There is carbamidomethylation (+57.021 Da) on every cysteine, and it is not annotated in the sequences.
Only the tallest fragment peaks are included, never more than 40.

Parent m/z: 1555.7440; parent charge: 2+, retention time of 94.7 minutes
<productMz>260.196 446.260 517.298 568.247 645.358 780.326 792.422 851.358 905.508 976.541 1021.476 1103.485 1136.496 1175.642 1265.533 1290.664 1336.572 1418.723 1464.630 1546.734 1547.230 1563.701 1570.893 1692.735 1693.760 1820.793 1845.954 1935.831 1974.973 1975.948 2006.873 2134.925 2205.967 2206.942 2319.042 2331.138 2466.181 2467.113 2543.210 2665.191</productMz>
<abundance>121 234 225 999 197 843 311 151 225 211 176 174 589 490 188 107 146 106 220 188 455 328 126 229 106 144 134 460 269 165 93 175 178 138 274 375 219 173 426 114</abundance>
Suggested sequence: (pyro)-QANRDPDAGIDEAQVEQDAQALFQAGELK
Confidence: 90%
Modifications: cyclisation to pyroglutamate on the N-terminus | Calculated mass: 3109.4588 Da | Precursor error: +4.7 ppm | Intensity explained: 90% | Cleavages seen: 20 of 28 | Protein: Annexin A5 (ANXA5, P08758) | Taxon: Homo sapiens | Neutral mass: 3109.473 Da
Ions assigned:
  568.247 b5
  780.326 b7
  1136.496 b11
  1175.642 y11
  1935.831 b18
  1547.230 precursor-NH3^2
  2543.210 y24
  2331.138 y22
  1563.701 b15
  792.422 y7
  2319.042 b22
  1974.973 y18
  446.260 y4
  1692.735 b16
  905.508 y8
  517.298 y5
  1464.630 b14
  976.541 y9
  645.358 y6
  1546.734 precursor-H2O^2
  1265.533 b12
  2205.967 b21
  1021.476 b10
  2134.925 b20
  1103.485 b21^2
  851.358 b8
  1336.572 b13
  1820.793 b17
  260.196 y2
  2665.191 b25
  1290.664 y12
  1418.723 y13
  2006.873 b19

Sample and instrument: The sample is from Homo sapiens. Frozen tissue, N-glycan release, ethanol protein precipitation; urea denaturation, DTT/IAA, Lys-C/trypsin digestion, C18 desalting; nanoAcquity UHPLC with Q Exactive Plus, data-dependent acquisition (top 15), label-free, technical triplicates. Conditions of this sample: material: lung tissue; clinical group: lung adenocarcinoma tumor; method: nanoLC-MS/MS, Q Exactive Plus, data-dependent, label-free. MS/MS fragmentation: HCD.